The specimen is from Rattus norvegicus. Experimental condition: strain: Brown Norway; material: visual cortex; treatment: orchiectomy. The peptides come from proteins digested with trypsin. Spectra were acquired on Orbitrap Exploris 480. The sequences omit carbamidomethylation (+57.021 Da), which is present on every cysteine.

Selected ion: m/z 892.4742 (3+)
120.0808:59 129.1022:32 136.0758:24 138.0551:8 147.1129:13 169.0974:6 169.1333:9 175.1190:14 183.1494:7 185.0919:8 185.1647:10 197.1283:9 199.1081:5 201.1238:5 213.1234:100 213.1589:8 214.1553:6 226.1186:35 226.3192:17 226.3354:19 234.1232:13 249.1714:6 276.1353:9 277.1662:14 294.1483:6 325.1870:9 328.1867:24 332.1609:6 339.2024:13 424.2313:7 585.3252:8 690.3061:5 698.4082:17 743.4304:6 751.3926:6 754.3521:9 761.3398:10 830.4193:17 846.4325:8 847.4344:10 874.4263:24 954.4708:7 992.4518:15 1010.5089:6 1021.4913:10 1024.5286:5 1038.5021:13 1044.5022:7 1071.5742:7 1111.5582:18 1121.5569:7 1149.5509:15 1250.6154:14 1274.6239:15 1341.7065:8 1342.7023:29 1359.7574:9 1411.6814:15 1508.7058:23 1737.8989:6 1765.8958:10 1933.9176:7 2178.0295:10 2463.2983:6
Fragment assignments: 213.1234: y2, 120.0808: imm. F, 328.1867: internal DLV, 698.4082: b6, 1250.6154: y12, 339.2024: internal QLP, 585.3252: b5, 1071.5742: b9, 2463.2983: b22
Sequence: KEDLVLPEFLQLPSQRPGSQEAPP
Confidence in the match: tentative
Probably co-isolated: VPQIPYGASVHIEPYTELYHYSSSVITSSSTR, charge 4, m/z 892.95; its peaks: 175.1190: y1, 197.1283: b2, 325.1870: b3, 751.3926: y7, 1024.5286: y10, 1111.5582: y11, 1274.6239: y12, 1411.6814: y13, 2178.0295: y19